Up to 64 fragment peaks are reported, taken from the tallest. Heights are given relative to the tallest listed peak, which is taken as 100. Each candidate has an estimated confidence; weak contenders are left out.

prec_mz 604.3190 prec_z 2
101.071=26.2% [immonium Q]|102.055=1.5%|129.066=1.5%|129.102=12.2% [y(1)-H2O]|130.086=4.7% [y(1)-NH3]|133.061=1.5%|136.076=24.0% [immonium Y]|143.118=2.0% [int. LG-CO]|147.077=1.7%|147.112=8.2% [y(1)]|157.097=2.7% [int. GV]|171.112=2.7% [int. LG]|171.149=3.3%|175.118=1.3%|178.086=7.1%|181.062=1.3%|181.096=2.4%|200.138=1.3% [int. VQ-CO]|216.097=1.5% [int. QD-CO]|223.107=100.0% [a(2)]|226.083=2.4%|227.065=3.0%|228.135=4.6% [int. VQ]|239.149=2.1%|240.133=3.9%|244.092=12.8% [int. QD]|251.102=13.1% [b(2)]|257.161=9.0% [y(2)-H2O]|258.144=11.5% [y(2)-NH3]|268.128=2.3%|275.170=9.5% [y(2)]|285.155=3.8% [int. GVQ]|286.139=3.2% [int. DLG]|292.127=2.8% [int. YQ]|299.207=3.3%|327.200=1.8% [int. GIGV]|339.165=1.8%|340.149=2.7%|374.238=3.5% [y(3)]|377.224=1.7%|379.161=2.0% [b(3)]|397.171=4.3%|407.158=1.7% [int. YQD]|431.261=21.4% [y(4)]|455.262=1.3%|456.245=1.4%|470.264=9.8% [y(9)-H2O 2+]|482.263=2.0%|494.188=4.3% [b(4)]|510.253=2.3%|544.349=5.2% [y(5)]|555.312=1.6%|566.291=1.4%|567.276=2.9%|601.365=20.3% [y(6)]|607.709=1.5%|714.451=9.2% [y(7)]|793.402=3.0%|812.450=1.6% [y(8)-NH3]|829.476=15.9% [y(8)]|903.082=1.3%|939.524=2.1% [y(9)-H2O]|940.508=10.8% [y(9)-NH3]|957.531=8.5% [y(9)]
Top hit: SYQDLGIGVQK
Confidence in the match: 99%
Other candidates: none found
PTMs: none
Theoretical neutral mass: 1206.6245 Da
Cleavages seen: 9 of 10
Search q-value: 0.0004
Precursor neutral mass: 1206.623 Da

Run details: The proteins were cleaved with trypsin. Acquired on Q Exactive HF with HCD.